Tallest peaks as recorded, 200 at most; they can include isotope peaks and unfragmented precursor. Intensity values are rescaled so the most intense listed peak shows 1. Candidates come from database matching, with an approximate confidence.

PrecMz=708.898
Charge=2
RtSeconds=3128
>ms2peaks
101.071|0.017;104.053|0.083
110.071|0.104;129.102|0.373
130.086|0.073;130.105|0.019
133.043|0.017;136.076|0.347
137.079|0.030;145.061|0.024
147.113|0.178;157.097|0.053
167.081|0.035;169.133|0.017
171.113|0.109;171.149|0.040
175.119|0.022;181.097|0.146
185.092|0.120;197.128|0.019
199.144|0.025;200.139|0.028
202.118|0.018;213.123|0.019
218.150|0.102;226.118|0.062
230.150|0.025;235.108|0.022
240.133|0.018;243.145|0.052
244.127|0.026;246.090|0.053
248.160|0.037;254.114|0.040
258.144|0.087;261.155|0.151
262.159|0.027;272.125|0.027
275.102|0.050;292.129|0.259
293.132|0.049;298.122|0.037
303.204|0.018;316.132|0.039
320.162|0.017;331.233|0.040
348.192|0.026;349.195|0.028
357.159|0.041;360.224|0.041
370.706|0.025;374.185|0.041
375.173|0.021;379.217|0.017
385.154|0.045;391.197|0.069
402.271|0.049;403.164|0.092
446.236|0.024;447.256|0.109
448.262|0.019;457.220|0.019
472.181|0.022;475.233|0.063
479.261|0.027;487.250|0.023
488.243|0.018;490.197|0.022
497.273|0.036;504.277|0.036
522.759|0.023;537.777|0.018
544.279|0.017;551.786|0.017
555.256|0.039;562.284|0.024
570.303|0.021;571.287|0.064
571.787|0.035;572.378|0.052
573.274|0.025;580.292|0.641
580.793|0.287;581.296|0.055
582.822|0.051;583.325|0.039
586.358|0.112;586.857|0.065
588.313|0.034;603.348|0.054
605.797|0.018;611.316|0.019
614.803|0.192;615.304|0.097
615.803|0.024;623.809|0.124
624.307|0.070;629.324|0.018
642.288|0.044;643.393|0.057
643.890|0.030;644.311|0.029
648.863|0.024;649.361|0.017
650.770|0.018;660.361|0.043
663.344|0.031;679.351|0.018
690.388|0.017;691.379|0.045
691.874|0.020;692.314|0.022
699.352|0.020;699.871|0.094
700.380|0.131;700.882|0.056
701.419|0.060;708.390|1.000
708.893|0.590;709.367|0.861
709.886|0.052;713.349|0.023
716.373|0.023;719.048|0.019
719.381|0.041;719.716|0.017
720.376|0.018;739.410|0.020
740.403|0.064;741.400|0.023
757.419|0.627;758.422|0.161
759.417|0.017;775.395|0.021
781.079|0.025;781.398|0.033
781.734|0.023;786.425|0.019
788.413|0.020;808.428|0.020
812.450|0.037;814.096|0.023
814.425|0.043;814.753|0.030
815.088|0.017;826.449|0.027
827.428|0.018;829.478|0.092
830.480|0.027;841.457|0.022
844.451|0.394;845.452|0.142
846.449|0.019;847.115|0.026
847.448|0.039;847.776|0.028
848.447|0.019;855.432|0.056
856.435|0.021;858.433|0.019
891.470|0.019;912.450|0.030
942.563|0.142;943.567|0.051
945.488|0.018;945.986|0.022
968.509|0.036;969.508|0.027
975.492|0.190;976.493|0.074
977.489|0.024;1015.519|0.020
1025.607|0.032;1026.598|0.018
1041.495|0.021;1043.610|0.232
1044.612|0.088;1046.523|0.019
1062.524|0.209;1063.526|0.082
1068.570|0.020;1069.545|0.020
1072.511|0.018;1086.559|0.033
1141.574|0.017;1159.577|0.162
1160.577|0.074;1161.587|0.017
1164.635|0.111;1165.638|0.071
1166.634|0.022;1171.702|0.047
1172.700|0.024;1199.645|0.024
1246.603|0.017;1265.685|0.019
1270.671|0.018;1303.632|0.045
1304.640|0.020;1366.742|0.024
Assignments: 147.113 y1; 218.150 y2; 331.233 y3; 402.271 y4; 572.378 y6; 701.419 y7; 829.478 y8; 942.563 y9; 1043.610 y10; 1171.702 y11; 586.358 y11++; 246.090 b2; 374.185 b3; 475.233 b4; 588.313 b5; 716.373 b6; 1015.519 b9; 1086.559 b10; 1199.645 b11; 1270.671 b12; 129.102 y1-H2O; 130.086 y1-NH3; 200.139 y2-H2O; 812.450 y8-NH3; 1025.607 y10-H2O; 357.159 b3-NH3; 457.220 b4-H2O; 570.303 b5-H2O; 571.287 b5-NH3; 699.352 b6-NH3; 700.380 precursor-NH3++; 708.893 precursor++; 101.071 imm Q; 104.053 imm M; 130.105 y1-H2O iso1; 586.857 y11++ iso1; 700.882 precursor-NH3++ iso1; 830.480 y8 iso1; 943.567 y9 iso1; 1044.612 y10 iso1; 1172.700 y11 iso1
Leading candidate: MNKTLQEGIALAK 99%
Formula: C61H109N17O19S
Explained intensity: 23%
Precursor neutral mass: 1415.781 Da
Likely co-fragmented peptide: LGSPSMSPGGVSVNK (2+), giving 171.113 b2; 258.144 b3; 261.155 y2; 360.224 y3; 447.256 y4; 573.274 b6; 603.348 y6; 757.419 y8; 844.451 y9; 975.492 y10; 1062.524 y11; 1159.577 y12; 1246.603 y13; 1303.632 y14

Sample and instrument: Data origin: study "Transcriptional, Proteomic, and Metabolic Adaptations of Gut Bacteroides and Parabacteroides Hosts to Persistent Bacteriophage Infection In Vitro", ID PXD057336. Proteolytic enzyme: trypsin. Setup: Orbitrap Exploris 480, HCD.